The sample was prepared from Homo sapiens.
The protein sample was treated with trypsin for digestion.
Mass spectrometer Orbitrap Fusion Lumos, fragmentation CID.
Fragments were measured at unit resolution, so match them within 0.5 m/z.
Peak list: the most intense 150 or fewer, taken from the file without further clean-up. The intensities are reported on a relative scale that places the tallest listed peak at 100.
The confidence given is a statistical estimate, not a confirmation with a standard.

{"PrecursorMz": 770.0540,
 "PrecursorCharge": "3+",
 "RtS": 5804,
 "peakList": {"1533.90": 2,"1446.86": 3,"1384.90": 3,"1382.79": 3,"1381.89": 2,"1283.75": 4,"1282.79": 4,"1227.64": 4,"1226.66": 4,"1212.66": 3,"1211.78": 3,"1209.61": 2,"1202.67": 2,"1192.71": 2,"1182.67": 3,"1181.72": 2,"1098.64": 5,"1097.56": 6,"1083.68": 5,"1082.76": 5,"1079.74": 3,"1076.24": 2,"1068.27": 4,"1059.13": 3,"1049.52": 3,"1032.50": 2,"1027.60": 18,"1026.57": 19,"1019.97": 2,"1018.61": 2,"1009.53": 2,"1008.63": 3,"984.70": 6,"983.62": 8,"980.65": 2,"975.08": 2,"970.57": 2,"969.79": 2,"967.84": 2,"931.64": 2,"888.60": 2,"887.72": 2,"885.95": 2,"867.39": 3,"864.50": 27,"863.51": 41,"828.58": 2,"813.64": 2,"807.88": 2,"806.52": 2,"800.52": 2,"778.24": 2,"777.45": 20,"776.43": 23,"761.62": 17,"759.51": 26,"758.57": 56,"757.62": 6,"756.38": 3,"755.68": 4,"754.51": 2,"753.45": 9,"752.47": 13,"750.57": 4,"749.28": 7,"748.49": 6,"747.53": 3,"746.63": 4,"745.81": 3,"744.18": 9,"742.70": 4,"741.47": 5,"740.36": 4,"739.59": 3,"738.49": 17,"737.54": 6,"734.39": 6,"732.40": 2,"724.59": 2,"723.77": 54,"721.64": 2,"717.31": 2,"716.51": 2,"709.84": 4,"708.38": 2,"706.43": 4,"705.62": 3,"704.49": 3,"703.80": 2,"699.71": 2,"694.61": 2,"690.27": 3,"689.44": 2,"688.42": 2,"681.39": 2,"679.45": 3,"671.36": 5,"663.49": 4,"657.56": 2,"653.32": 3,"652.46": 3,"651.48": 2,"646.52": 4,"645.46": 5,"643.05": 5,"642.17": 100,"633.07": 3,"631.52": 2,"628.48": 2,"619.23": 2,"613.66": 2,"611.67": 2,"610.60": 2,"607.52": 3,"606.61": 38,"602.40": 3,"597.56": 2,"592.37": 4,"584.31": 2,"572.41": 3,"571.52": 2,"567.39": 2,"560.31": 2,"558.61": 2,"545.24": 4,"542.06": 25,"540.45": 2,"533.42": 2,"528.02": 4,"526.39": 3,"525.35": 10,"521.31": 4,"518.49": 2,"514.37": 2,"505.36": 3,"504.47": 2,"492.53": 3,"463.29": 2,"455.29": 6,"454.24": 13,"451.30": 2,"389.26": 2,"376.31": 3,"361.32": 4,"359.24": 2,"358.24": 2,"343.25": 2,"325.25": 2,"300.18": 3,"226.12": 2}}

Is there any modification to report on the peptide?
The answer is yes: a TMT 6/10/11-plex tag on the N-terminus and carbamidomethylation on C16.

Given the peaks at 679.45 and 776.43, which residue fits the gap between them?
Spacing 96.98 -> proline (P), residue mass 97.05.

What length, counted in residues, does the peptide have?
Length: 19 residues.

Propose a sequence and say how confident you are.
[TMT6plex]-SAQELPQVEAYSPSAC[Carbamidomethyl]SVR
Certainty: high

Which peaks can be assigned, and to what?
361.32 y3, 521.31 y4, 592.37 y5, 679.45 y6, 776.43 y7, 863.51 y8, 1026.57 y9, 1097.56 y10, 1226.66 y11, 663.49 y12^2, 645.46 b4, 758.57 b5, 983.62 b7, 1082.76 b8, 542.06 b8^2, 1211.78 b9, 606.61 b9^2, 1282.79 b10, 642.17 b10^2, 723.77 b11^2, 343.25 y3-H2O, 741.47 b5-NH3, 759.51 b5 isotope, 864.50 y8 isotope, 984.70 b7 isotope, 1098.64 y10 isotope, 1283.75 b10 isotope

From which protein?
Nuclear factor of activated T-cells, cytoplasmic 4 (NFATC4, Q14934), residues 581 to 599.

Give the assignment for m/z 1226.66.
The ion observed at m/z 1226.66 is y11. It represents the last 11 residues (EAYSPSACSVR), charge 1+.

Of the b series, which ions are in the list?
b4, b5, b7, b8, b9, b10 and b11.